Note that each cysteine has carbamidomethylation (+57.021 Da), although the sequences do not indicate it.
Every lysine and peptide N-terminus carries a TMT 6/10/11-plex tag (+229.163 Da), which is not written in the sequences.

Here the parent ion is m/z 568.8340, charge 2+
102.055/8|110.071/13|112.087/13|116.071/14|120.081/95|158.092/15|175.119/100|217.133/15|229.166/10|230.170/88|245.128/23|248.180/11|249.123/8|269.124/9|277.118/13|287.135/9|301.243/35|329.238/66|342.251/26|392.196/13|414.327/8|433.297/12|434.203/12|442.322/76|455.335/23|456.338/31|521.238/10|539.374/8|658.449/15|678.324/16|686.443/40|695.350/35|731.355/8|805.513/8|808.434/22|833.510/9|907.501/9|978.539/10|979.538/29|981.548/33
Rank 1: VLPFFER
Chance of being right: 99%
Alternative assignments: -
PTMs: only the fixed ones; Mass error: -5.1 ppm; Protein match: ERO1-like protein alpha (Ero1a, Q8R180); Species: Mus musculus; Order not shown by the fragments: none
Fragment annotation:
102.055/8 imm E|110.071/13 n/a|112.087/13 imm R-NH3|116.071/14 n/a|120.081/95 imm F|158.092/15 y1-NH3|175.119/100 y1|217.133/15 PF-CO internal|229.166/10 n/a|230.170/88 cleaved tag|245.128/23 PF internal|248.180/11 n/a|249.123/8 FE-CO internal|269.124/9 n/a|277.118/13 FE internal|287.135/9 y2-NH3|301.243/35 a1|329.238/66 b1|342.251/26 n/a|392.196/13 PFF internal|414.327/8 a2|433.297/12 n/a|434.203/12 y3-NH3|442.322/76 b2|455.335/23 n/a|456.338/31 n/a|521.238/10 PFFE internal|539.374/8 b3|658.449/15 a4|678.324/16 y5-NH3|686.443/40 b4|695.350/35 y5|731.355/8 n/a|805.513/8 a5|808.434/22 y6|833.510/9 b5|907.501/9 n/a|978.539/10 n/a|979.538/29 n/a|981.548/33 n/a

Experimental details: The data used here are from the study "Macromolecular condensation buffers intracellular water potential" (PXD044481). Organism(s): Mus musculus. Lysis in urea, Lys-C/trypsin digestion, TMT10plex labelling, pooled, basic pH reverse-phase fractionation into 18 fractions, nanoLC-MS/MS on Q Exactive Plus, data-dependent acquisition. Sample details: material: primary lung fibroblasts; tmt channels: control, hypoosmotic, hyperosmotic, low temperature, high temperature (duplicates) mixed in one run. The digestion used trypsin. Spectra were acquired by HCD fragmentation.